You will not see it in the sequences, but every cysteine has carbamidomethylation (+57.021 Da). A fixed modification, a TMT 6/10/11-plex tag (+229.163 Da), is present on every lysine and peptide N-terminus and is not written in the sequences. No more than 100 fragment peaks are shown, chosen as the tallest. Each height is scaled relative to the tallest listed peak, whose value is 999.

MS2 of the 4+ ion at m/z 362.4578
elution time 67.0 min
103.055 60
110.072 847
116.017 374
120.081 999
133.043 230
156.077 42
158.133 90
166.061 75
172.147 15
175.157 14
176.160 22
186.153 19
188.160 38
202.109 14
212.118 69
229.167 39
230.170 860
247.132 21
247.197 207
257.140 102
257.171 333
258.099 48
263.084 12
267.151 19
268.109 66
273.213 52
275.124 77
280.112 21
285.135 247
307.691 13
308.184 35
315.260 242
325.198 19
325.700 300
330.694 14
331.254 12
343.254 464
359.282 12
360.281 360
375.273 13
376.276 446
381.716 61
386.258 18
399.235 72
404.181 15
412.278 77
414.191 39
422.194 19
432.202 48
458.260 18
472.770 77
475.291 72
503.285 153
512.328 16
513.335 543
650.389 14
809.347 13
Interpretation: LCFFHHK 0.99
Molecular formula: C63[13C]8H105N15[15N]2O13S
Theoretical neutral mass: 1445.8008 Da
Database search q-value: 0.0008
From protein: Albumin domain-containing protein (AFM, A0ABI7XFI2)
Residues: 123-129
Taxon: Felis catus
Measured neutral mass: 1445.802 Da
Explained peaks: 110.072: Imm-H, 120.081: Imm-F, 133.043: Imm-C(cam), 230.170: cleaved tag, 247.132: internal-HH-CO, 257.140: internal-FH-CO, 257.171: y2 2+, 275.124: internal-HH, 285.135: internal-FH, 315.260: a1, 325.700: y3 2+, 343.254: b1, 376.276: y1, 399.235: y4 2+, 422.194: internal-FHH, 432.202: internal-FFH, 472.770: y5 2+, 475.291: a2, 503.285: b2, 513.335: y2, 650.389: y3

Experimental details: The biological material was derived from Felis catus. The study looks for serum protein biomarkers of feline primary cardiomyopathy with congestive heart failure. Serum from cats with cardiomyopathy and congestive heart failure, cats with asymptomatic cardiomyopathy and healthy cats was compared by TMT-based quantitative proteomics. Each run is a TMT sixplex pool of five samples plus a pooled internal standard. Sample conditions: material: serum. Cleaved with trypsin. Instrument used: Q Exactive.